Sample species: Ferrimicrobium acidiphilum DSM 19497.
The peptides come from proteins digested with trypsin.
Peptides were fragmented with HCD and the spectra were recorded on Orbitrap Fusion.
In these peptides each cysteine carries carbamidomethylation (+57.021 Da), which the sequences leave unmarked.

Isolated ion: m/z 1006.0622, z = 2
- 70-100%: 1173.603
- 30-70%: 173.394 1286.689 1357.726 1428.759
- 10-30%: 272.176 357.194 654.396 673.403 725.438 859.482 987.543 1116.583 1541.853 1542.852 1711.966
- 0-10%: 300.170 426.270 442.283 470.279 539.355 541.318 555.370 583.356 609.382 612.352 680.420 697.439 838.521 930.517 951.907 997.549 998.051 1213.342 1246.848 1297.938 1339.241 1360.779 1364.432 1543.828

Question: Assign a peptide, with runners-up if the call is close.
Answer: WIGLLAALGEGAWSANLLR [high]

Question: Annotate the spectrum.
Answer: 272.176: a_2 | 300.170: b_2 | 357.194: b_3 | 442.283: a_4 | 470.279: b_4 | 555.370: a_5 | 583.356: b_5 | 654.396: b_6 | 673.403: y_6 | 697.439: a_7 | 725.438: b_7 | 838.521: b_8 | 859.482: y_7 | 930.517: y_8 | 987.543: y_9 | 997.549: p-17(2+) | 998.051: p-17(2+) iso1 | 1116.583: y_10 | 1173.603: y_11 | 1286.689: y_12 | 1357.726: y_13 | 1428.759: y_14 | 1541.853: y_15 | 1542.852: y_15 iso1 | 1711.966: y_17

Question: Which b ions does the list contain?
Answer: b2, b3, b4, b5, b6, b7 and b8.

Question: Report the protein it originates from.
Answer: NADH-quinone oxidoreductase subunit N (nuoN, A0A0D8FXH9), residues 52 to 70.

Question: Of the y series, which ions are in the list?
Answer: y6, y7, y8, y9, y10, y11, y12, y13, y14, y15 and y17.